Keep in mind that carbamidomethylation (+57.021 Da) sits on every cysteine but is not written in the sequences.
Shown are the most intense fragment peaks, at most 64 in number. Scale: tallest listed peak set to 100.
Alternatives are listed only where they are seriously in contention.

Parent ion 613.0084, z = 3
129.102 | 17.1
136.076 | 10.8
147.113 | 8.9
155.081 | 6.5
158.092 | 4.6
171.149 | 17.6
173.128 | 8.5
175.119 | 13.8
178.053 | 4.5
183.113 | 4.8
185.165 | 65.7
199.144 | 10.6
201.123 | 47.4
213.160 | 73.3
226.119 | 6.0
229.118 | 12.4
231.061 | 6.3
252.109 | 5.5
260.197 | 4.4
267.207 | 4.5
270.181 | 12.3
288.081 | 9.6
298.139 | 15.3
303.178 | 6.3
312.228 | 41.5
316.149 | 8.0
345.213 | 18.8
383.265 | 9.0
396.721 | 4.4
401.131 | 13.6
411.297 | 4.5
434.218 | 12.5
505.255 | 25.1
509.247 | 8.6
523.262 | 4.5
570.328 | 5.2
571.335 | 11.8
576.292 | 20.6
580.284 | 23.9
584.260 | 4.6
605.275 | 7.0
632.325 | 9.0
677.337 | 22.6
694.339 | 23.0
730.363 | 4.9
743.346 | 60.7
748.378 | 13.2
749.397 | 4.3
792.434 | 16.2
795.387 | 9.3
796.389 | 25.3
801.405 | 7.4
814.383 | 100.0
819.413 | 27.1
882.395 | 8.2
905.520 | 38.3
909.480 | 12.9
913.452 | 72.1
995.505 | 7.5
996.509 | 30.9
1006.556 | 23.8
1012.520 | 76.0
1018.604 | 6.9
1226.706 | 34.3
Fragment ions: a2+ (129.102) | y1-NH3+ (158.092) | y1+ (175.119) | b3+ (270.181) | y3+ (303.178) | b4+ (383.265) | b8++ (396.721) | y4+ (434.218) | y5+ (505.255) | y6+ (576.292) | y7+ (677.337) | y8-H2O+ (730.363) | y8+ (748.378) | b8+ (792.434) | y9-H2O+ (801.405) | y9+ (819.413) | b9+ (905.520) | b10+ (1018.604)
Candidate peptides:
1. GVIISHANLLAATAAMGAR [almost certain]
Chemical formula: C79H137N25O23S; Explained intensity: 21%; Backbone bonds with an ion: 12 of 18; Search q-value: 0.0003; Observed mass: 1836.003 Da

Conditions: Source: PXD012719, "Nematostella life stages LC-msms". Source species: Nematostella vectensis. Protease for the digest: trypsin. What were the spectra measured on? Q Exactive. The software merged each recognised isotope cluster into one peak at charge 1.